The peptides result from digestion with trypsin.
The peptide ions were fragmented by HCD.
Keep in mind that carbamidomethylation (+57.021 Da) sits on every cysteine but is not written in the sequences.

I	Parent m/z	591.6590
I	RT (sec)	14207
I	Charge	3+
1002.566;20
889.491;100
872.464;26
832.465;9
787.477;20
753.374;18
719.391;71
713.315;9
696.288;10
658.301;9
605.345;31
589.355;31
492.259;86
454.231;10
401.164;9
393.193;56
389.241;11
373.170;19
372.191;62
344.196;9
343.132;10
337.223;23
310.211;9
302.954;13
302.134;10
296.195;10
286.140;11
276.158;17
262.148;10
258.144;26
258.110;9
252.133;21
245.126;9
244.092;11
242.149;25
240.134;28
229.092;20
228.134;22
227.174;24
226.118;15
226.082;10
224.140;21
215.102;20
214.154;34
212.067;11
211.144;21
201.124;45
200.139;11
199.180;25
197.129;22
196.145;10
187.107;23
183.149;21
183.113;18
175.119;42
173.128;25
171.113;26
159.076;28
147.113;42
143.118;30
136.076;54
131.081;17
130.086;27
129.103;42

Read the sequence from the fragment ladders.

Neutral mass 1771.955 Da (precursor m/z 591.6590, 3+).

y ions: C-terminus first, starting mass water plus a proton (19.018):
y1 175.119: +156.101 = R
y2 262.148: +87.029 = S
y3 393.193: +131.045 = M
y4 492.259: +99.066 = V
y5 605.345: +113.086 = L/I
y6 719.391: +114.046 = N
y7 832.465: +113.074 = L/I
y8 889.491: +57.026 = G
y9 1002.566: +113.075 = L/I
Interval from the last y ion to the full peptide (MH+): 770.40 = a gap that this step does not resolve

From a start of one proton (1.007), the b ions read from the N-terminal end:
b2 159.076: +158.069 = tentatively A + S, or G + T, order unknown
b3 258.144: +99.068 = V
b4 373.170: +115.026 = D
b? 658.301: +285.131 = tentatively E + R, or V + W, order unknown

From b 658.301, y 1002.566 and the neutral mass: 113.10 = L/I

These steps get as far as (158.069 Da)VD(285.131 Da)LLGLNLVMSR, leaving the gaps open. L = Leu or Ile.

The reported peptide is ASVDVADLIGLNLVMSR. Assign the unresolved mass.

158.069 Da is AS, whose residues add up to 158.069.
285.131 Da is VAD, whose residues add up to 285.132.
Peptide mass: 1771.950 Da (calculated).

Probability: 99%
Assigned peaks:
131.08  a2
159.08  b2
175.12  y1
240.13  b3-H2O
245.13  y2-NH3
258.14  b3
262.15  y2
286.14  int(DVA)
302.13  int(SVD)
373.17  b4
393.19  y3
401.16  int(DVAD)
454.23  b5-H2O
492.26  y4
605.35  y5
658.30  b7
719.39  y6
753.37  b8-H2O
832.47  y7
872.46  y8-NH3
889.49  y8
1002.57  y9